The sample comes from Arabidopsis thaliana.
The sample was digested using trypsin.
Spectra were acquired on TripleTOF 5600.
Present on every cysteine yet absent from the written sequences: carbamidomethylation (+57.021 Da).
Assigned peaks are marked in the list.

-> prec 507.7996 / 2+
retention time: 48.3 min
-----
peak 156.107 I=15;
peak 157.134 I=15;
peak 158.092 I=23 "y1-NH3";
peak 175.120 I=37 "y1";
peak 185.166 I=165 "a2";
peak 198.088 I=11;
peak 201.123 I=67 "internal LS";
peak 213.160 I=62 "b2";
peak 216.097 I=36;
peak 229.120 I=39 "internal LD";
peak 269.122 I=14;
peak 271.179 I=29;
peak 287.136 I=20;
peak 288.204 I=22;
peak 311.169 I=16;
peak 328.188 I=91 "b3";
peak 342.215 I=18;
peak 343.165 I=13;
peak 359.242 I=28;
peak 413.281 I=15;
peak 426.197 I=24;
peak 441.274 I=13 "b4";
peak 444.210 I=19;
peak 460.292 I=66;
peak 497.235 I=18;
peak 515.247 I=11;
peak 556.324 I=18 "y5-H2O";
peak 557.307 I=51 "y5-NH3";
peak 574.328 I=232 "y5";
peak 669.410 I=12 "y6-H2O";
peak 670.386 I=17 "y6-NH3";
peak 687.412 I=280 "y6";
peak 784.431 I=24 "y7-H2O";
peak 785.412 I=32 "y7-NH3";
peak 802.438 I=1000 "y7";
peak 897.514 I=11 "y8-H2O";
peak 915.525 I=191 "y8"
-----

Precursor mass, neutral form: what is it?
1013.585 Da, i.e. (m/z − 1.00728) × 2.

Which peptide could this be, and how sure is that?
1. VLDLSKSPR, 99%

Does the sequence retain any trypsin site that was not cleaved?
Number missed: 1, directly after K6.

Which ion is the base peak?
The identity of the m/z 802.438 peak is y7: the last 7 residues (DLSKSPR), charge 1+.

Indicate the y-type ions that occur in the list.
y1, y5, y6, y7 and y8.

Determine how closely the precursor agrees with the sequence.
-2.3 ppm, based on a calculated m/z of 507.8007.